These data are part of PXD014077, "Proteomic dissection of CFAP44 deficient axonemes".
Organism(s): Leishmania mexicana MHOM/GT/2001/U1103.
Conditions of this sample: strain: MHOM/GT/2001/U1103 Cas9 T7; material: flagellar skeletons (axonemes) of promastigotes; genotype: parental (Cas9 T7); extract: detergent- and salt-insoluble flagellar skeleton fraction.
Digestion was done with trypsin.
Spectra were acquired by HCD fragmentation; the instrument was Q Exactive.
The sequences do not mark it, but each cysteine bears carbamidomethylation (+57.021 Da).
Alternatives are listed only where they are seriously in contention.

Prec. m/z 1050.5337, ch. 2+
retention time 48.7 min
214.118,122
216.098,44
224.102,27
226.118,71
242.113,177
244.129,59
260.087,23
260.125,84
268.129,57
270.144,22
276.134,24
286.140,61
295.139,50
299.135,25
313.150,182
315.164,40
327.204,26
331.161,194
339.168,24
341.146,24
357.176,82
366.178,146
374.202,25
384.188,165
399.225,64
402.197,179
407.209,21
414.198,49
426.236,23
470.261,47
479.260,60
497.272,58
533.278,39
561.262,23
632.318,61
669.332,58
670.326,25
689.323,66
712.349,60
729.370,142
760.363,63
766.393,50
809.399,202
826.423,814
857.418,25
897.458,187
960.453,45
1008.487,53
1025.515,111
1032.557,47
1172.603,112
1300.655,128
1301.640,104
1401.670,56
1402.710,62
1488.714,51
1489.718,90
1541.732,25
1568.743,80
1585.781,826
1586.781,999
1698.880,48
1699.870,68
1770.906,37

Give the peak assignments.
407.209  y3
632.318  y5
729.370  y6
826.423  y7
897.458  y8
1025.515  y9
1172.603  y10
1300.655  y12
1401.670  y13
1488.714  y14
1585.781  y15
1698.880  y16
260.125  b3
331.161  b4
402.197  b5
712.349  y6-NH3
809.399  y7-NH3
1008.487  y9-NH3
1568.743  y15-NH3
242.113  b3-H2O
313.150  b4-H2O
384.188  b5-H2O
497.272  b6-H2O
374.202  a5
214.118  AAA internal
226.118  PQ internal
244.129  TAA internal
268.129  PST-H2O internal
276.134  FQ internal
286.140  PST internal
315.164  TAAA internal
327.204  AAAL internal
399.225  LPST internal
414.198  PSTGA internal
561.262  PSTGAF internal
1489.718  y14+i
1586.781  y15+i
1699.870  y16+i

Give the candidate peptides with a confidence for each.
1. STAAALPSTGAFQAPPPQTMR: 0.99